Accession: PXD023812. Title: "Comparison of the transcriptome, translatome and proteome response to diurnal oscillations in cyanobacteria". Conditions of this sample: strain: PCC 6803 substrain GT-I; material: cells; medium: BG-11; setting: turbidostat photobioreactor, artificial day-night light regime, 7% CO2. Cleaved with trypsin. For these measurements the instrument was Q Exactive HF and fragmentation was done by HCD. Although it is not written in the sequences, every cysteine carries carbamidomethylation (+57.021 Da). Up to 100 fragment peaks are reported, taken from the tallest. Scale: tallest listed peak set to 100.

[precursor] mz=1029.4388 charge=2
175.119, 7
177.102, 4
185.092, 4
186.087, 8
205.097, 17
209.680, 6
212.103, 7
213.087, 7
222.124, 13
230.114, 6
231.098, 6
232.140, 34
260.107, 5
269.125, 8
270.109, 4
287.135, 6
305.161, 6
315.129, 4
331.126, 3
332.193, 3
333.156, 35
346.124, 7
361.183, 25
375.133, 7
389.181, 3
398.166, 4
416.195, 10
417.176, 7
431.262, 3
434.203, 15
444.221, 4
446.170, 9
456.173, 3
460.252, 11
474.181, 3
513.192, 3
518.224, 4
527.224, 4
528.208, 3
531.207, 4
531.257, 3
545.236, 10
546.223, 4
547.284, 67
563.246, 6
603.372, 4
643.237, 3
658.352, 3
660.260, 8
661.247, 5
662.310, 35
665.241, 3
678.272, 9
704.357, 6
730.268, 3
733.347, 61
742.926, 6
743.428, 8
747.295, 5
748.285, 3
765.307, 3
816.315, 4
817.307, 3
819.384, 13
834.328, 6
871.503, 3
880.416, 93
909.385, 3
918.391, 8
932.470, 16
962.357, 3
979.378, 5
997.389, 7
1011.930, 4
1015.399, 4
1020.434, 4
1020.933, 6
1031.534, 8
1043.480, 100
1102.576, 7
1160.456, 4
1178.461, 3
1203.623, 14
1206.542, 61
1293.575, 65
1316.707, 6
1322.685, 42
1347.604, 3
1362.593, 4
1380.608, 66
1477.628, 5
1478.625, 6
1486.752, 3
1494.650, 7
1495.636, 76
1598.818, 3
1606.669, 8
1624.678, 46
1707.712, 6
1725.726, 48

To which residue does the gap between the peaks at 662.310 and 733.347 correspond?
Between the peaks lies a gap of 71.037, matching alanine (A), for which the residue mass is 71.037.

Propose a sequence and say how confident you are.
FGQTEN(+0.98)SSYYFADSVEGR, probability 99%

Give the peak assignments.
175.119 y1 +R, 232.140 y2 +G, 361.183 y3 +E, 460.252 y4 +V, 547.284 y5 +S, 662.310 y6 +D, 733.347 y7 +A, 880.416 y8 +F, 1043.480 y9 +Y, 1206.542 y10 +Y, 1293.575 y11 +S, 1380.608 y12 +S, 1495.636 y13 +N(+0.98), 1624.678 y14 +E, 1725.726 y15 +T, 205.097 b2 +FG, 333.156 b3 +Q, 434.203 b4 +T, 563.246 b5 +E, 678.272 b6 +N(+0.98), 765.307 b7 +S, 1015.399 b9 +SY, 1178.461 b10 +Y, 1362.593 y12-H2O, 1477.628 y13-H2O, 1606.669 y14-H2O, 1707.712 y15-H2O, 918.391 y16-H2O²⁺, 416.195 b4-H2O, 417.176 b4-NH3, 545.236 b5-H2O, 546.223 b5-NH3, 660.260 b6-H2O, 661.247 b6-NH3, 747.295 b7-H2O, 748.285 b7-NH3, 834.328 b8-H2O, 997.389 b9-H2O, 1160.456 b10-H2O, 177.102 a2, 305.161 a3, 1020.434 precursor-H2O²⁺, 1020.933 precursor-NH3²⁺, 186.087 internal-GQ, 212.103 internal-QT-H2O, 213.087 internal-TE-H2O, 230.114 internal-QT, 231.098 internal-TE, 269.125 internal-GQT-H2O, 287.135 internal-GQT, 346.124 internal-TEN(+0.98), 474.181 internal-QTEN(+0.98), 1478.625 y13-H2O isotope

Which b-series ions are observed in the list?
b2, b3, b4, b5, b6, b7, b9 and b10.

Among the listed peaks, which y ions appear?
y1, y2, y3, y4, y5, y6, y7, y8, y9, y10, y11, y12, y13, y14 and y15.

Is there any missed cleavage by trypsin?
No missed cleavages.

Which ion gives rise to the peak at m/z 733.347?
The signal at m/z 733.347 is annotated y7: the last 7 residues (ADSVEGR), charge 1+.